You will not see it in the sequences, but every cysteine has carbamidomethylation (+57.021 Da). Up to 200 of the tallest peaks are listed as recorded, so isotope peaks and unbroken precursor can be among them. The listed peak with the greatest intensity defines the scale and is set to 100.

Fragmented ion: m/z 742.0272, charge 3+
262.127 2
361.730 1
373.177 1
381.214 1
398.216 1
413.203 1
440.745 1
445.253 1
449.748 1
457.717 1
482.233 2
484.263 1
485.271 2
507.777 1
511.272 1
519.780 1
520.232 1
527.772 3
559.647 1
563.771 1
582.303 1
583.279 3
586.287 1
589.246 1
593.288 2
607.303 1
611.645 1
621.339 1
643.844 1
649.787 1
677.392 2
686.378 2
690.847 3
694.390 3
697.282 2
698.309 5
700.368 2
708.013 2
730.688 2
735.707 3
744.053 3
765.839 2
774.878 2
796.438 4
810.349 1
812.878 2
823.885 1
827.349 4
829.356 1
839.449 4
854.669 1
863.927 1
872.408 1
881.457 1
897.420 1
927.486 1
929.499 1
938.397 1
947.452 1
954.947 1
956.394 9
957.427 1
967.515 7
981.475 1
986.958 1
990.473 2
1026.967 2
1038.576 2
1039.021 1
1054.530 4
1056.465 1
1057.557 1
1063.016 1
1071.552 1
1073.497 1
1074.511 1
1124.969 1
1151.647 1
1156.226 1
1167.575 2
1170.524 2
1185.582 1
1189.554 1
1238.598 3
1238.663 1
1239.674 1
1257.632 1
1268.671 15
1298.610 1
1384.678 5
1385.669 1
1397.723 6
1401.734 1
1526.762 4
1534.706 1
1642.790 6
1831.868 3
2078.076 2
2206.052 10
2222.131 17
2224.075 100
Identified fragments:
* 398.216 = b(7)++
* 482.233 = y(4)
* 527.772 = b(9)++
* 583.279 = y(5)
* 649.787 = y(10)++
* 690.847 = b(11)-NH3++
* 694.390 = b(6)
* 698.309 = y(6)
* 765.839 = y(12)++
* 812.878 = b(13)-NH3++
* 827.349 = y(7)
* 938.397 = y(8)-H2O
* 954.947 = y(15)++
* 956.394 = y(8)
* 1054.530 = b(9)
* 1170.524 = y(9)
* 1268.671 = b(10)
* 1397.723 = b(11)
* 1526.762 = b(12)
Sequence: TTIHQLTMQK(hib)EEDTSGYR, 90%
Intensity explained: 23%
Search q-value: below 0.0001
From protein: Desmoplakin (Dsp, E9Q557)
Position in protein: 1387-1404
Taxon: Mus musculus
Residues the ladder does not order: T1-I3, H4-L6, S15-R18

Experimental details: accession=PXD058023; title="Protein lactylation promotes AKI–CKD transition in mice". The biological source of the sample is Mus musculus. The sample: material: kidney. Proteins were proteolysed with trypsin. Instrument for these spectra: timsTOF Pro. These are deconvoluted peaks, so an ion of higher charge, the precursor included, can appear at its 1+ m/z.